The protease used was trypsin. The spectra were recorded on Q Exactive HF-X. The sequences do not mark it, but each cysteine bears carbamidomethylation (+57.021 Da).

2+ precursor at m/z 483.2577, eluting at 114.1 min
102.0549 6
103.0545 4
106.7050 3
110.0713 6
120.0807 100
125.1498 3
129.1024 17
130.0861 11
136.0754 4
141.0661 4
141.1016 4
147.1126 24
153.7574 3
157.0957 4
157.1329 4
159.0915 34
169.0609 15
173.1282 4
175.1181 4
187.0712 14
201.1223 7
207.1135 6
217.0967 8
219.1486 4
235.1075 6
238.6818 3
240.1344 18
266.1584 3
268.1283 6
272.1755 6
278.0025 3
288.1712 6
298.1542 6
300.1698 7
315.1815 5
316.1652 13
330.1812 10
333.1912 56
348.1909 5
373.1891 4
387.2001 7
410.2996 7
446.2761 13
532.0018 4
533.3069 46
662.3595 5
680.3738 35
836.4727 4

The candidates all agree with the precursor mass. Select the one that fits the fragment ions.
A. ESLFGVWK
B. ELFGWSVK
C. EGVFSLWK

Result: C, EGVFSLWK.

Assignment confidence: 0.99
Assigned peaks:
m/z 120.08: immonium F
m/z 333.19: y2
m/z 533.31: y4
m/z 680.37: y5
m/z 159.09: immonium W
m/z 147.11: y1
m/z 129.10: y1-H2O
m/z 169.06: b2-H2O
m/z 187.07: b2
m/z 446.28: y3
m/z 316.17: y2-NH3
m/z 130.09: y1-NH3
m/z 330.18: int. FSL-H2O
m/z 217.10: int. FS-H2O
m/z 201.12: int. SL
m/z 387.20: int. SLW
m/z 300.17: int. LW
m/z 207.11: int. FS-CO
m/z 235.11: int. FS
m/z 268.13: b3-H2O
m/z 272.18: int. LW-CO
m/z 102.05: a1
m/z 662.36: y5-H2O
m/z 348.19: int. FSL
m/z 315.18: y2-H2O
m/z 173.13: int. SL-CO
m/z 157.10: int. GV
m/z 836.47: y7